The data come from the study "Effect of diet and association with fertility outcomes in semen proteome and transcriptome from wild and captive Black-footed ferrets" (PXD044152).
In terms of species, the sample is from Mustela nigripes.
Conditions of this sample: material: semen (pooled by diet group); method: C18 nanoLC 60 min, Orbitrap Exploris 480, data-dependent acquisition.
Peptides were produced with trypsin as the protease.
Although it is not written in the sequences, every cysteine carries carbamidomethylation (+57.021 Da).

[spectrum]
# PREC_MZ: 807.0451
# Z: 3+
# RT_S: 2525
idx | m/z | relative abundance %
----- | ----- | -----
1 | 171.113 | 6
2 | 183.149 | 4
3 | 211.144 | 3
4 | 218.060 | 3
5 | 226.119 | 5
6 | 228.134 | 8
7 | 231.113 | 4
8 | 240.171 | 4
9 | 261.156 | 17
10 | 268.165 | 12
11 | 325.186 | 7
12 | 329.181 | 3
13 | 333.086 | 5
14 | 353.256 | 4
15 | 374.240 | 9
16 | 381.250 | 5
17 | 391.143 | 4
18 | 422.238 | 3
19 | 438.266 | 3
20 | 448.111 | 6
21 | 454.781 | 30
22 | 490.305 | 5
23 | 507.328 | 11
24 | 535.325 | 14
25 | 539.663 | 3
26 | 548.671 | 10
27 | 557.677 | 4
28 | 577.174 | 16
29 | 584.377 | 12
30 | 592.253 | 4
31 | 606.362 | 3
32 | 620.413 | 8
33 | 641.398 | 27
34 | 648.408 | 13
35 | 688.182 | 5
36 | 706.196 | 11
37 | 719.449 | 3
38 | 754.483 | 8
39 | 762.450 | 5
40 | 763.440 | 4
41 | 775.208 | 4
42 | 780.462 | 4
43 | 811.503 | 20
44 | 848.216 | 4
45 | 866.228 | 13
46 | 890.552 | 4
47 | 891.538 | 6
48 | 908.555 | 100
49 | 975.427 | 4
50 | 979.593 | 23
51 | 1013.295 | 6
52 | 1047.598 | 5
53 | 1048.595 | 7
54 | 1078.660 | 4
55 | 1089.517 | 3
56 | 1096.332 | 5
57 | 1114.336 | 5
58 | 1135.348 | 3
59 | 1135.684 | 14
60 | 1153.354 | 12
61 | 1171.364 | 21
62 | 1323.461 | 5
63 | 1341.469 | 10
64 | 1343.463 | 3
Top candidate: CGDDEECFTGIGVAPGLGPIINK
Confidence: firm, 99%
PTMs: only the fixed ones; Elemental formula: C103H163N27O36S2; Protein: Sperm acrosome associated 4 (SPACA4, M3Z6M6); Location: 41-63; Measured neutral mass: 2418.113 Da; Stretches of unproven order: C1-G2, P19-I20, N22-K23
Peak identities:
  261.156 y(2)
  374.240 y(3)
  584.377 y(5)
  641.398 y(6)
  754.483 y(7)
  811.503 y(8)
  908.555 y(9)
  454.781 y(9)++
  979.593 y(10)
  490.305 y(10)++
  1078.660 y(11)
  1135.684 y(12)
  218.060 b(2)
  333.086 b(3)
  448.111 b(4)
  706.196 b(6)
  866.228 b(7)
  1013.295 b(8)
  1114.336 b(9)
  1171.364 b(10)
  1341.469 b(12)
  688.182 b(6)-H2O
  848.216 b(7)-H2O
  1096.332 b(9)-H2O
  1153.354 b(10)-H2O
  1323.461 b(12)-H2O
  171.113 internal GI
  183.149 internal PI-CO
  211.144 internal PI
  226.119 internal APG
  228.134 internal IN
  268.165 internal VAP
  325.186 internal GVAP
  329.181 internal TGIG
  381.250 internal LGPI
  422.238 internal PGLGP
  535.325 internal PGLGPI